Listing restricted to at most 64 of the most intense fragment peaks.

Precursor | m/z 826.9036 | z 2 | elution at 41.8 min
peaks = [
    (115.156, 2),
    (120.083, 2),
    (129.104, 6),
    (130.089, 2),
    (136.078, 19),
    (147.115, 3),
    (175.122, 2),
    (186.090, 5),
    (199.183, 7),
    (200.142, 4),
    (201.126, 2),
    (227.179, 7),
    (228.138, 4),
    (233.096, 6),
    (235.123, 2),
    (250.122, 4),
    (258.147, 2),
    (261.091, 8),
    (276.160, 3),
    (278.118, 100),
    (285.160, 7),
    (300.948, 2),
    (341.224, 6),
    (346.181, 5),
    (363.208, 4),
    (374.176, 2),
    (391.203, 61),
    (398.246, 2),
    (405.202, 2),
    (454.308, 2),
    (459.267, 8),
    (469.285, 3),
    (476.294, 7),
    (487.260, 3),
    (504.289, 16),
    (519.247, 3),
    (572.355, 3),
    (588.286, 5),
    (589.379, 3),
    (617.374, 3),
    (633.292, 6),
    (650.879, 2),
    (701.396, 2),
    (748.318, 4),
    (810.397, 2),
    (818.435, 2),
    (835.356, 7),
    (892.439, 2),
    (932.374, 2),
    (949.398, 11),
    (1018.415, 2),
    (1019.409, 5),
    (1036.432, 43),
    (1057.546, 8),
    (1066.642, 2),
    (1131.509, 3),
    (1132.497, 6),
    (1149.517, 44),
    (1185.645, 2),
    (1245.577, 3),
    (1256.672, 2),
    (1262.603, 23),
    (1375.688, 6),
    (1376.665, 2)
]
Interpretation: YNIILSNSDNNEEK (confidence 0.99)
Modified residues: none
Formula: C69H109N19O28
Calculated mass: 1651.7689 Da
Backbone bonds with an ion: 12 of 13
Source protein: Catabolite control protein A (ccpA, A0A1D2KYW2)
Location: 91-104
Taxon: Brochothrix thermosphacta
What each peak is:
129.104 y1-H2O
130.089 y1-NH3
136.078 immonium Y
147.115 y1
199.183 int II-CO
200.142 int NI-CO
201.126 int LS
227.179 int II
228.138 int NI
250.122 a2
258.147 y2-H2O
261.091 b2-NH3
276.160 y2
278.118 b2
341.224 int NII
363.208 a3
374.176 b3-NH3
391.203 b3
405.202 y3
454.308 int NIIL
476.294 a4
487.260 b4-NH3
504.289 b4
519.247 y4
589.379 a5
617.374 b5
633.292 y5
748.318 y6
835.356 y7
932.374 y8-NH3
949.398 y8
1018.415 y9-H2O
1019.409 y9-NH3
1036.432 y9
1131.509 y10-H2O
1132.497 y10-NH3
1149.517 y10
1245.577 y11-NH3
1262.603 y11
1375.688 y12

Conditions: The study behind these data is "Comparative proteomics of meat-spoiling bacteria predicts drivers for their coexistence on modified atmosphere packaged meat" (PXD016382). Digestion of the proteins employed trypsin. The peptide ions were fragmented by HCD; the mass spectrometer was Q Exactive HF-X.